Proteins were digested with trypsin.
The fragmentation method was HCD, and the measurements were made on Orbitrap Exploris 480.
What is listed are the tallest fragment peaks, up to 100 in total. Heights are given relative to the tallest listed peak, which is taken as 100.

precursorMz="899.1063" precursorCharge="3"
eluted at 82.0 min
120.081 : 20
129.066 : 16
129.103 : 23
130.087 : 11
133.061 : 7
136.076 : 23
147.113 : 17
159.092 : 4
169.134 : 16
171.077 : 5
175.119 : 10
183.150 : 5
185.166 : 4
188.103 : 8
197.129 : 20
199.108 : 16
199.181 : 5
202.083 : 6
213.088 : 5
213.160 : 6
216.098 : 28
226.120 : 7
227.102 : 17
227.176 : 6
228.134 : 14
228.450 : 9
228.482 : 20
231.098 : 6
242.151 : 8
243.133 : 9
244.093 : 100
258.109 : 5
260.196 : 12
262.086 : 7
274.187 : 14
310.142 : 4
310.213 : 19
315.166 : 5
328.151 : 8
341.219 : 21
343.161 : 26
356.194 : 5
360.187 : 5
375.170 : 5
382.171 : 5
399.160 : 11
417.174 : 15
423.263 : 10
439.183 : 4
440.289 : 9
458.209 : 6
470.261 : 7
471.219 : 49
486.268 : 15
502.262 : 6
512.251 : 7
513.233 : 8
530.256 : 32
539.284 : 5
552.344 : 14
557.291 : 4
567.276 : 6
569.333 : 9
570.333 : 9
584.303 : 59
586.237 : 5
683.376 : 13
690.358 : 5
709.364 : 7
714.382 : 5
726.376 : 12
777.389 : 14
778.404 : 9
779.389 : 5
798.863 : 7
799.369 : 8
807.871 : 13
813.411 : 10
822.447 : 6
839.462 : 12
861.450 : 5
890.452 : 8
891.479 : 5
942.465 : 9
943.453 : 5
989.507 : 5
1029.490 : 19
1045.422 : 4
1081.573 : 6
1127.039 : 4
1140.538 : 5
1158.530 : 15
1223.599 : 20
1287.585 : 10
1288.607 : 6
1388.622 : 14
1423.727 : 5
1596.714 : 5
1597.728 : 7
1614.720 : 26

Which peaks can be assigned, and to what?
m/z 120.081: F immonium
m/z 129.103: y(1)-H2O
m/z 130.087: y(1)-NH3
m/z 136.076: Y immonium
m/z 147.113: y(1)
m/z 188.103: a(2)
m/z 216.098: b(2)
m/z 260.196: y(2)
m/z 310.142: internal-PET-H2O
m/z 310.213: internal-IPV
m/z 315.166: internal-SNI
m/z 328.151: internal-PET
m/z 399.160: b(4)-H2O
m/z 417.174: b(4)
m/z 423.263: y(3)
m/z 502.262: a(5)
m/z 512.251: b(5)-H2O
m/z 513.233: b(5)-NH3
m/z 530.256: b(5)
m/z 552.344: internal-PVILE
m/z 570.333: y(4)
m/z 586.237: internal-PETEE
m/z 726.376: b(7)
m/z 798.863: y(13)-H2O^2
m/z 799.369: y(13)-H2O^2 M+1
m/z 807.871: y(13)^2
m/z 813.411: y(6)
m/z 822.447: b(8)-NH3
m/z 839.462: b(8)
m/z 942.465: y(7)
m/z 1029.490: y(8)
m/z 1081.573: b(10)
m/z 1140.538: y(9)-H2O
m/z 1158.530: y(9)
m/z 1287.585: y(10)
m/z 1388.622: y(11)
m/z 1596.714: y(13)-H2O
m/z 1597.728: y(13)-H2O M+1
m/z 1614.720: y(13)

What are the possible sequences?
NTSNIPVILEPETEESENEFYIK
Confidence in the match: firm, 99%
Other possibilities: nothing close

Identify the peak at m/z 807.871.
The peak at m/z 807.871 comes from y(13)^2, that is, the last 13 residues (PETEESENEFYIK), charge 2+.

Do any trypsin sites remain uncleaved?
No missed cleavages.